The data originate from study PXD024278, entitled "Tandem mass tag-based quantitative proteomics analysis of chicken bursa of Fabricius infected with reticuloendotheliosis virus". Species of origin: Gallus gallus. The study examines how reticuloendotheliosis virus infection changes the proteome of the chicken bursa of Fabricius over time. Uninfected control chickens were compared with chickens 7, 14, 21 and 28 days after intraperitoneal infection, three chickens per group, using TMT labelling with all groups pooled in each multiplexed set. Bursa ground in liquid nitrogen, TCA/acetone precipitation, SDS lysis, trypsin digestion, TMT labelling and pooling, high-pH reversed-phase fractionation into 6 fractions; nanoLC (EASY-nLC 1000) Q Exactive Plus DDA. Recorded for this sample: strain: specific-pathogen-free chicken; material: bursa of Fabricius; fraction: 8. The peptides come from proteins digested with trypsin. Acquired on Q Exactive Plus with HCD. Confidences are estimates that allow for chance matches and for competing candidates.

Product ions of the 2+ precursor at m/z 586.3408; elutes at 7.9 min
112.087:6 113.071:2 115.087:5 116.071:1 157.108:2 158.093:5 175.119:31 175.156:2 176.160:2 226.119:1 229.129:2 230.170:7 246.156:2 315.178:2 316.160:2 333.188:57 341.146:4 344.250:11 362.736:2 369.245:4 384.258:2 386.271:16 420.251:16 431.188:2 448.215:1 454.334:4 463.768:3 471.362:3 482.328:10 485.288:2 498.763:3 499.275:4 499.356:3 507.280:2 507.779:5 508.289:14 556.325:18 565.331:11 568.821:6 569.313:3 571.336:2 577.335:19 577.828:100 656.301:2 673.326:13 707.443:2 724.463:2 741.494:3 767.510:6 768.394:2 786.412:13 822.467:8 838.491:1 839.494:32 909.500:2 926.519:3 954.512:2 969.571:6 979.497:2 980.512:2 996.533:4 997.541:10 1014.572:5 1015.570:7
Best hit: (+229.16)-RIPQDSAR
ID confidence: confident, 99%
Could also be: none
Mods: a TMT 6/10/11-plex tag on the N-terminus
Elemental formula: C46[13C]4H87N16[15N]O15
Theoretical neutral mass: 1170.6672 Da
Precursor error: -0.1 ppm
Intensity explained: 71%
Cleavages seen: 6 of 7
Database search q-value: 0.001
Protein: Twinfilin-2 (TWF2, Q5ZM35)
Taxon: Gallus gallus
Ions assigned: y1 = 175.119; y2 = 246.156; y3 = 333.188; y4 = 448.215; y6 = 673.326; y7 = 786.412; b1 = 386.271; b2 = 499.356; b4 = 724.463; b4²⁺ = 362.736; b5 = 839.494; b5²⁺ = 420.251; b6 = 926.519; b6²⁺ = 463.768; y1-H2O = 157.108; y1-NH3 = 158.093; y2-NH3 = 229.129; y3-H2O = 315.178; y3-NH3 = 316.160; y4-NH3 = 431.188; y6-NH3 = 656.301; y7-H2O = 768.394; b2-NH3 = 482.328; b4-NH3 = 707.443; b5-NH3 = 822.467; b6-NH3 = 909.500; a2 = 471.362; parent-H2O²⁺ = 577.335; parent-NH3²⁺ = 577.828; int(PQ) = 226.119; int(PQD) = 341.146; imm R-NH3 = 112.087; tag ion = 230.170